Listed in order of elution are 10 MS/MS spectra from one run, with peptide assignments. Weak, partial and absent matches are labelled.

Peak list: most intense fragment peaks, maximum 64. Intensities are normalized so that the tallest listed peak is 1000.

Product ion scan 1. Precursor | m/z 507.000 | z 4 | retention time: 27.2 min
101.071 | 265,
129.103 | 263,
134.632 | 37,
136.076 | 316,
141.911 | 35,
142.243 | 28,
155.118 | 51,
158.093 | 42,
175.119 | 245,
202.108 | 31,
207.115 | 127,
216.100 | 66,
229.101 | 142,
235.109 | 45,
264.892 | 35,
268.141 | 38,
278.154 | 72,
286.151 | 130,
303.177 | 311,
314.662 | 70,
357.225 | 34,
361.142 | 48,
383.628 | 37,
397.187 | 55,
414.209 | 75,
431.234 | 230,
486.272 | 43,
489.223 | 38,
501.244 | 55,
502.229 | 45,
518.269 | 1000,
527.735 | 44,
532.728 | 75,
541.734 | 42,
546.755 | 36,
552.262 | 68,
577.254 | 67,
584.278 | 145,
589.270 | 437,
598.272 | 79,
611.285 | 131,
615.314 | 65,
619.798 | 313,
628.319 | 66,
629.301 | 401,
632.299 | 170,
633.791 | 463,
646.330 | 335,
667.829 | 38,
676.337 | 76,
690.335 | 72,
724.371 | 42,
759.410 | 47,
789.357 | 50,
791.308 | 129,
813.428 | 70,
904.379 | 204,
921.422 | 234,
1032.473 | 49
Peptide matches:
- ISREEC(pam)DKYALQSQQR [favoured]
Measured neutral mass: 2023.971 Da
Identified fragments: y1 = 175.12; y2 = 303.18; y3 = 431.23; y4 = 518.27; y5 = 646.33; y6 = 759.41; b3 = 357.23; b4 = 486.27; b5 = 615.31; b6 = 789.36; b7 = 904.38; b8 = 1032.47; b9²⁺ = 598.27; b10²⁺ = 633.79; b11²⁺ = 690.34; y1-NH3 = 158.09; y2-NH3 = 286.15; y3-NH3 = 414.21; y4-NH3 = 501.24; y5-H2O = 628.32; y5-NH3 = 629.30; y5-H2O²⁺ = 314.66; y7-NH3 = 813.43; b9-H2O²⁺ = 589.27; int QS = 216.10; int YA = 235.11; int SREE = 502.23; immonium Q = 101.07; immonium Y = 136.08

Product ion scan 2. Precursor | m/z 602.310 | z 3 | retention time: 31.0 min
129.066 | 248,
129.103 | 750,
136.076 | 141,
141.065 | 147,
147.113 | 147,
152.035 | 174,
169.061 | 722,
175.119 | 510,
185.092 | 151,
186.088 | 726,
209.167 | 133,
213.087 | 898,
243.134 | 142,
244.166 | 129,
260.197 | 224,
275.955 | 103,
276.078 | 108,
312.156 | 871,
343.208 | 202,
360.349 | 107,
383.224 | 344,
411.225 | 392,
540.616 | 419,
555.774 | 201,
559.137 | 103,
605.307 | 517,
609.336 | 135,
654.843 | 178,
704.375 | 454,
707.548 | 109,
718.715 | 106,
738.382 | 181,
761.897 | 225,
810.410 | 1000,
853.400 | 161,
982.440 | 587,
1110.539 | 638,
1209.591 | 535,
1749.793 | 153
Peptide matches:
- GQPDVVVKEDEE(me)YKR [favoured]
- GQPDVVVKEDEEYK(me)R [outside chance]
The doubt is over which residue is modified.
Measured neutral mass: 1803.908 Da
Identified fragments for the first candidate: y1 = 175.12; y4 = 609.34; y5 = 738.38; y6 = 853.40; y7 = 982.44; y8 = 1110.54; y8²⁺ = 555.77; y9 = 1209.59; y9²⁺ = 605.31; y10²⁺ = 654.84; y11²⁺ = 704.38; y12²⁺ = 761.90; y13²⁺ = 810.41; y13³⁺ = 540.62; b2 = 186.09; b2-NH3 = 169.06; int PD-CO = 185.09; int PD = 213.09; int PDV = 312.16; int PDVV = 411.23; immonium Y = 136.08

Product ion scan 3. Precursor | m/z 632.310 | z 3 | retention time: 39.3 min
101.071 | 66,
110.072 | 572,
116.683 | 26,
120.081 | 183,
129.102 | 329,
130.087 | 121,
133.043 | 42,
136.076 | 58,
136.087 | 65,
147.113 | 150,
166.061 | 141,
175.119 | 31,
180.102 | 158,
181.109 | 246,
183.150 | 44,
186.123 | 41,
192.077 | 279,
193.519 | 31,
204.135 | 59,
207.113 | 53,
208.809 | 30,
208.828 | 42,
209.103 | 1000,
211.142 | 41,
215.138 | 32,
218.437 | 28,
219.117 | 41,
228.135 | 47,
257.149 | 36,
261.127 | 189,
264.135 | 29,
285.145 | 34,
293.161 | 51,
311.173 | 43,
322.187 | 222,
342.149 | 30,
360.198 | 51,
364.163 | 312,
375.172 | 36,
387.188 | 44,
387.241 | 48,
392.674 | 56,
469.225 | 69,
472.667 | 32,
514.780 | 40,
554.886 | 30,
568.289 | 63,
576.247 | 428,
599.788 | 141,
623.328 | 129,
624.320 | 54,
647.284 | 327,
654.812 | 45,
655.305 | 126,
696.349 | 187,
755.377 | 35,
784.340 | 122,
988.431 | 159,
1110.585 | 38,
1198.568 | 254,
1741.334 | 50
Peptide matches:
- AHLM(ox)VQPLGFHAPDC(cam)GK selected as M+1 [secure]
Elemental formula: C83H128N24O23S2
Calculated monoisotopic mass: 1892.9026 Da
Cleavages seen: 12 of 16
Measured neutral mass: 1893.908 Da (M+1 peak)
Order not fixed by the main ion series: A1-H2, P7-L8, G9-F10, P13-D14
Identified fragments: y1 = 147.11; y2 = 204.14; y3 = 364.16; y5 = 576.25; y6 = 647.28; y7 = 784.34; y7²⁺ = 392.67; y9 = 988.43; y11 = 1198.57; y11²⁺ = 599.79; b2 = 209.10; b3 = 322.19; b4 = 469.23; b5 = 568.29; b6 = 696.35; b10 = 1110.59; b11²⁺ = 624.32; y1-H2O = 129.10; y1-NH3 = 130.09; y2-H2O = 186.12; y12-H2O²⁺ = 654.81; y12-NH3²⁺ = 655.31; a2 = 181.11; int VQ = 228.14; int LM(ox) = 261.13; int LM(ox)V = 360.20; int M(ox)VQ = 375.17; int PLGFHA = 623.33; immonium Q = 101.07; immonium H = 110.07; immonium F = 120.08; immonium C(cam) = 133.04

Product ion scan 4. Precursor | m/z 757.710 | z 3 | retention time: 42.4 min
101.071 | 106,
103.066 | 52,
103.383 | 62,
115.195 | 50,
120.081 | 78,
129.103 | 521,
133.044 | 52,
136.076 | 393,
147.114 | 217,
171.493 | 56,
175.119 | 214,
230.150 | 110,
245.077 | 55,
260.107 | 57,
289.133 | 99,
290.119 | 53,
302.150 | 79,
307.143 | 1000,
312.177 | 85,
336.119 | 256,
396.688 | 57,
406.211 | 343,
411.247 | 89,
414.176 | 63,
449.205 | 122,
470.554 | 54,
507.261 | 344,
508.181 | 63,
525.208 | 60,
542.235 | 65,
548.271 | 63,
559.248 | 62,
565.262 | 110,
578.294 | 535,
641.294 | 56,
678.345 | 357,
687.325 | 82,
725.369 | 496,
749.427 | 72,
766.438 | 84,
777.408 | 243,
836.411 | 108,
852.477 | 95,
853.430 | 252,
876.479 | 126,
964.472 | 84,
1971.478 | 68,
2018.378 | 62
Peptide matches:
- TKDGYIVVGAGNNQQFATVC(cam)K selected as M+1 [uncertain]
- TKDGYIVVGAGN(deam)NQQFATVC(cam)K [outside chance]
- TKDGYIVVGAGNN(deam)QQFATVC(cam)K [outside chance]
The 1 Da shift has two readings: isotope or deamidation.
Measured neutral mass: 2270.108 Da (M+1 peak)
Identified fragments for the first candidate: y1 = 147.11; y2 = 307.14; y3 = 406.21; y4 = 507.26; y5 = 578.29; y6 = 725.37; y7 = 853.43; y9²⁺ = 548.27; b2 = 230.15; b5 = 565.26; b6 = 678.35; b7 = 777.41; b8 = 876.48; y1-H2O = 129.10; y2-H2O = 289.13; y2-NH3 = 290.12; y7-NH3 = 836.41; y8-NH3 = 964.47; int VC(cam) = 260.11; int DGY = 336.12; int GNNQ = 414.18; int DGYI = 449.21; immonium Q = 101.07; immonium F = 120.08; immonium C(cam) = 133.04; immonium Y = 136.08

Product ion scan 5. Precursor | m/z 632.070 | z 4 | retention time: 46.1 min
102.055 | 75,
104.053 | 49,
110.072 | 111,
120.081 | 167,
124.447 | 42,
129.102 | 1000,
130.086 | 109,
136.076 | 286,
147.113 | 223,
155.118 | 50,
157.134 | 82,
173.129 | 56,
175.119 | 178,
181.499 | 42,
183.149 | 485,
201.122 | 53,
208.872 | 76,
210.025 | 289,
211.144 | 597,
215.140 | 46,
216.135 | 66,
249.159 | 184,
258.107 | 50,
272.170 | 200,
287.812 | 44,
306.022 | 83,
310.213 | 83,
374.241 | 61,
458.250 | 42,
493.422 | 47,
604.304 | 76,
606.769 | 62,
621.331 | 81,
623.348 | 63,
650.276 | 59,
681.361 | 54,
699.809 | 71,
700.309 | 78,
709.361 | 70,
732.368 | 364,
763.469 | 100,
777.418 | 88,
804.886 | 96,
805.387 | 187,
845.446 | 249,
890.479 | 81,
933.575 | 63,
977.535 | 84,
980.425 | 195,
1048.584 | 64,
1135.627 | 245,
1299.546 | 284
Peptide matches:
- KFAQEQIAPLVSTMDENSKMEK selected as M+1 [probable]
Elemental formula: C108H178N28O37S2
Calculated monoisotopic mass: 2523.2349 Da
Cleavages seen: 9 of 21
Measured neutral mass: 2524.251 Da (M+1 peak)
Order not fixed by the main ion series: K1-E5, P9-L10, T13-M14, D15-E21
Identified fragments: y1 = 147.11; y8 = 980.43; y10²⁺ = 606.77; y11 = 1299.55; y11²⁺ = 650.28; y12²⁺ = 699.81; y14²⁺ = 804.89; b5 = 604.30; b6 = 732.37; b7 = 845.45; y1-H2O = 129.10; y1-NH3 = 130.09; int PLV = 310.21; immonium E = 102.06; immonium M = 104.05; immonium F = 120.08; y12²⁺ 13C = 700.31; y14²⁺ 13C = 805.39

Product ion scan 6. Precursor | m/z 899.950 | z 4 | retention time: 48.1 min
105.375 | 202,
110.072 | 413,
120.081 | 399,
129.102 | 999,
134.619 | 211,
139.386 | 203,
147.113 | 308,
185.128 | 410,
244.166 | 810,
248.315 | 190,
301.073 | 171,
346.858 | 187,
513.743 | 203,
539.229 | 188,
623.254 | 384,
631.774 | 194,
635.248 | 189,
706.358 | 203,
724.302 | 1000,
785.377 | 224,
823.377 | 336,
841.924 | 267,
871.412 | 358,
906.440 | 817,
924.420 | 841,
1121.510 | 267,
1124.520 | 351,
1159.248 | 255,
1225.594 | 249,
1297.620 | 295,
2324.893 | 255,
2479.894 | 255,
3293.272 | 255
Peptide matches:
- IAEDDGKPRPAFSNALEPDFKATSITVTGSGSC(cam)R selected as M+2 [probable]
Elemental formula: C153H244N44O54S
Calculated monoisotopic mass: 3593.7420 Da
Cleavages seen: 10 of 33
Measured neutral mass: 3595.771 Da (M+2 peak)
Order not fixed by the main ion series: I1-A2, E3-A15, P18-A22, S24-I25, G29-R34
Identified fragments: y6 = 623.25; y7 = 724.30; y8 = 823.38; y9 = 924.42; y11 = 1124.52; y12 = 1225.59; b2 = 185.13; b15²⁺ = 785.38; b16²⁺ = 841.92; b17²⁺ = 906.44; immonium F = 120.08

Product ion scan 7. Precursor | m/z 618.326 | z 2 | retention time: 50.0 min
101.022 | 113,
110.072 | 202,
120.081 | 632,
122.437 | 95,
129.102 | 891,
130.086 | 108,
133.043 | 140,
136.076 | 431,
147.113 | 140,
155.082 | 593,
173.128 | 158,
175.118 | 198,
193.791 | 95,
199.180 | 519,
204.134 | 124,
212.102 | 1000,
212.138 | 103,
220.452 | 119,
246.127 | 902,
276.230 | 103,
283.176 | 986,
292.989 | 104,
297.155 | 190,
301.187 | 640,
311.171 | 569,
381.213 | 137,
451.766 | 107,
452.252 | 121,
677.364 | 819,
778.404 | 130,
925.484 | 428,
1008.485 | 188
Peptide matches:
- (+26)-AGGVFTPGAAFSK [probable]
Calculated monoisotopic mass: 1234.6346 Da
Cleavages seen: 8 of 12
Measured neutral mass: 1234.637 Da
Order not fixed by the main ion series: A1-G2, P7-A9, F11-S12
Identified fragments: y1 = 147.11; y3 = 381.21; y4 = 452.25; y7 = 677.36; y8 = 778.40; y9 = 925.48; b2 = 155.08; b3 = 212.10; b4 = 311.17; y1-H2O = 129.10; y1-NH3 = 130.09; a4 = 283.18; int PGAA = 297.16; immonium F = 120.08

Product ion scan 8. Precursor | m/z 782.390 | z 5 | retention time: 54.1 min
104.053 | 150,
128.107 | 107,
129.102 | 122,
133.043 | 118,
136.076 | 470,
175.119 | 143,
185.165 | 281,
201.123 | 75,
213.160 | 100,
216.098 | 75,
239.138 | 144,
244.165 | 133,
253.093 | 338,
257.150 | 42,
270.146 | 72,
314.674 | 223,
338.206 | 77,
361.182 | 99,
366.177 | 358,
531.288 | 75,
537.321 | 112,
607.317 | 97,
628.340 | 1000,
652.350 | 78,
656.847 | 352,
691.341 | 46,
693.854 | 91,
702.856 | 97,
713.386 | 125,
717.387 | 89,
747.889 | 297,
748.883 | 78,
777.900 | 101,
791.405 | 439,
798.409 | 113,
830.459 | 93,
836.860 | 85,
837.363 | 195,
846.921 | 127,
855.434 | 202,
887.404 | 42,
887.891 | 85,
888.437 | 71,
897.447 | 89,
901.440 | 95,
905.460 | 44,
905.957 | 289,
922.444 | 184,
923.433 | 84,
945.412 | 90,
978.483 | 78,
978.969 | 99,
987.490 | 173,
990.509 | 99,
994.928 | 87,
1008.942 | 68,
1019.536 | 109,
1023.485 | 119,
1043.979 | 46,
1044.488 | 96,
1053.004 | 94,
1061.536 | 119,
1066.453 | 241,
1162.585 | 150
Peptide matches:
- DHLPDLKPEPAVIESC(cam)MYTNTPDEQFILDRHPK selected as M+2 [secure]
Elemental formula: C172H265N45O55S2
Calculated monoisotopic mass: 3904.8764 Da
Cleavages seen: 16 of 32
Measured neutral mass: 3906.914 Da (M+2 peak)
Order not fixed by the main ion series: D1-H2, P4-L6, K7-A11, S15-C16, P22-L28, R30-H31, P32-K33
Identified fragments: y2 = 244.17; y4 = 537.32; y5 = 652.35; y12²⁺ = 747.89; y13²⁺ = 798.41; y14²⁺ = 855.43; y15²⁺ = 905.96; y16²⁺ = 987.49; y17²⁺ = 1053.00; b2 = 253.09; b3 = 366.18; b6 = 691.34; b11²⁺ = 607.32; b12²⁺ = 656.85; b13²⁺ = 713.39; b14²⁺ = 777.90; b16²⁺ = 901.44; y1-H2O = 129.10; y14-NH3²⁺ = 846.92; y15-NH3²⁺ = 897.45; y16-H2O²⁺ = 978.48; y16-NH3²⁺ = 978.97; y17-NH3²⁺ = 1044.49; int VI-CO = 185.17; int VI = 213.16; int TN = 216.10; immonium M = 104.05; immonium C(cam) = 133.04; immonium Y = 136.08

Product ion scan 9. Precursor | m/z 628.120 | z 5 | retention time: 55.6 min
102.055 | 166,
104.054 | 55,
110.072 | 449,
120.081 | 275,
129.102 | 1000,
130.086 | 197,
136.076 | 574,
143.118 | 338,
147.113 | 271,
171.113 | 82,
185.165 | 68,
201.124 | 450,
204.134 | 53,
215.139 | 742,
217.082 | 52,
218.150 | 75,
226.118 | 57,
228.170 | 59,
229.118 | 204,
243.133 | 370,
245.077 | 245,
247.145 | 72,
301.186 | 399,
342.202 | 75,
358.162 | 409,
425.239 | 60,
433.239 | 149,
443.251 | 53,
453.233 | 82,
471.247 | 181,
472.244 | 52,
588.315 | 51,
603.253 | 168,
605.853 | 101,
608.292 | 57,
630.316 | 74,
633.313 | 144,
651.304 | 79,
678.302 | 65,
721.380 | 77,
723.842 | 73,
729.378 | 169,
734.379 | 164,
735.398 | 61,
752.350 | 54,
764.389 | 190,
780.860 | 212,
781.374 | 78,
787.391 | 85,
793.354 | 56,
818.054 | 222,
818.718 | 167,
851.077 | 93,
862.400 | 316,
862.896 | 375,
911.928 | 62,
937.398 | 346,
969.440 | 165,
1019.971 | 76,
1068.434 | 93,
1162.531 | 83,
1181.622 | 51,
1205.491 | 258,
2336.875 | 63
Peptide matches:
- LEDLIVKDGLTDVYNKIHMGSC(cam)AENTAK selected as M+2 [secure]
Elemental formula: C134H220N36O46S2
Calculated monoisotopic mass: 3133.5424 Da
Cleavages seen: 20 of 27
Measured neutral mass: 3135.564 Da (M+2 peak)
Order not fixed by the main ion series: L1-E2, D8-L10, K16-I17, G20-S21, A23-E24, N25-T26
Identified fragments: y1 = 147.11; y2 = 218.15; y4 = 433.24; y6 = 633.31; y7 = 793.35; y9 = 937.40; y10 = 1068.43; y11 = 1205.49; y11²⁺ = 603.25; y13²⁺ = 723.84; y14²⁺ = 780.86; y15²⁺ = 862.40; y16²⁺ = 911.93; y16³⁺ = 608.29; y17²⁺ = 969.44; y18²⁺ = 1019.97; y21²⁺ = 1162.53; y22³⁺ = 818.05; y23³⁺ = 851.08; b2 = 243.13; b3 = 358.16; b4 = 471.25; y1-H2O = 129.10; y1-NH3 = 130.09; y2-NH3 = 201.12; y3-H2O = 301.19; b4-H2O = 453.23; a2 = 215.14; a4 = 443.25; int GL-CO = 143.12; int GL = 171.11; int TD = 217.08; int VK = 228.17; int DL = 229.12; int ED = 245.08; int DLI = 342.20; immonium E = 102.06; immonium M = 104.05; immonium H = 110.07; immonium Y = 136.08; y15²⁺ 13C = 862.90

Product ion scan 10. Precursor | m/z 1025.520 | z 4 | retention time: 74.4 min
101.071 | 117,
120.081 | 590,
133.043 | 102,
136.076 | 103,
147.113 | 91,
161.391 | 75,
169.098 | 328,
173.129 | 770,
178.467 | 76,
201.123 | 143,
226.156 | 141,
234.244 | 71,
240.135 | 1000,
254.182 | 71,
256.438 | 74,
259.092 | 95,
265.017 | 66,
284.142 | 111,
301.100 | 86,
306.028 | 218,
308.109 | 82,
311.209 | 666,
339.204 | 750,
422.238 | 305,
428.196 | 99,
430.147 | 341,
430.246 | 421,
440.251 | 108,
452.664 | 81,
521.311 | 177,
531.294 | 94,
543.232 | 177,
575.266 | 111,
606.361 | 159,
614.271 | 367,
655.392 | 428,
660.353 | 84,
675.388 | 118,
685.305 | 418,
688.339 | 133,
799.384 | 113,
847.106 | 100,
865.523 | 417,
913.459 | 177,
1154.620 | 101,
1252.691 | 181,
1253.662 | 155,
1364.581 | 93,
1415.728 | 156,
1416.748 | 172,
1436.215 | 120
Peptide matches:
- TVPAAVPGIC(cam)FLSGGM(ox)SEEDATLNLNAINLC(cam)PLPKPWK selected as M+2 [uncertain]
Measured neutral mass: 4098.051 Da (M+2 peak)
Identified fragments: y1 = 147.11; y3 = 430.25; y5 = 655.39; y7 = 865.52; y10 = 1252.69; y26²⁺ = 1436.22; b2 = 201.12; b5 = 440.25; b5-H2O = 422.24; b6-H2O = 521.31; b8-H2O = 675.39; a2 = 173.13; int PAA = 240.14; int VPAA = 339.20; int PGIC(cam) = 428.20; int PGIC(cam)F = 575.27; immonium F = 120.08; immonium C(cam) = 133.04

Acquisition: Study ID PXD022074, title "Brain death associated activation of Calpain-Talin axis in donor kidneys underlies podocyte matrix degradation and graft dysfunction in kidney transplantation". Sample species: Homo sapiens. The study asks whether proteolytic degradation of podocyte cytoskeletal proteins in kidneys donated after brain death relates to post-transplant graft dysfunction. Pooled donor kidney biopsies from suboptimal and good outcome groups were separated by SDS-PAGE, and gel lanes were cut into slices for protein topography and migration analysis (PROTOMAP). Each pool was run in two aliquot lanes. Conditions of this sample: run type: fraction series; material: kidney cortex biopsy, pooled; fraction: gel slice 15. Protease used: trypsin. Instrument = Q Exactive HF.